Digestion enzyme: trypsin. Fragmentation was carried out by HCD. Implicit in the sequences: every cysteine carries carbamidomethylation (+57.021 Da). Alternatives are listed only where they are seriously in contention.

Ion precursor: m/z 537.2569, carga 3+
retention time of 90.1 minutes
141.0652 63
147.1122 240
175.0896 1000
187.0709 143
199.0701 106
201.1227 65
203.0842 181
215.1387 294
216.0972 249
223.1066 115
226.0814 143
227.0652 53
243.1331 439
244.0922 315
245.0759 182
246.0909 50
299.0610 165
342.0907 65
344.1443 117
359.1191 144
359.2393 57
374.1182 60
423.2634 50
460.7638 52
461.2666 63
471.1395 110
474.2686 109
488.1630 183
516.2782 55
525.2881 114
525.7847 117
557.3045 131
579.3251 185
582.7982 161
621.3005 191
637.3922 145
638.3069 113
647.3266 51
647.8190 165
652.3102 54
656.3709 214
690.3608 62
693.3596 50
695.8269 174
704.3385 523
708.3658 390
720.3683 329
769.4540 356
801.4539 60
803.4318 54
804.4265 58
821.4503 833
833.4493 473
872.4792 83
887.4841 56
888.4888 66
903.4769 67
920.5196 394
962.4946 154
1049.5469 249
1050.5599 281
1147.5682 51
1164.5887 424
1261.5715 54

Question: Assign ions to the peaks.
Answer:
147.1122: y1
579.3251: y4
708.3658: y5
821.4503: y6
920.5196: y7
460.7638: y7++
525.2881: y8++
1164.5887: y9
582.7982: y9++
647.3266: y10++
704.3385: y11++
203.0842: b2
690.3608: y5-H2O
803.4318: y6-H2O
804.4265: y6-NH3
516.2782: y8-H2O++
1147.5682: y9-NH3
638.3069: y10-H2O++
695.8269: y11-NH3++
175.0896: a2
215.1387: int IE-CO
216.0972: int NE-CO
226.0814: int NE-H2O
227.0652: int ED-H2O
243.1331: int IE
244.0922: int NE
245.0759: int ED
246.0909: int MN
344.1443: int DEV
359.1191: int NED
374.1182: int EDE
488.1630: int NEDE
525.7847: y8++ isotope

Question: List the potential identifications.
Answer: AMNEDEVIERFEK (almost certain)

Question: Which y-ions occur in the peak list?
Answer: y1, y4, y5, y6, y7, y8, y9, y10 and y11.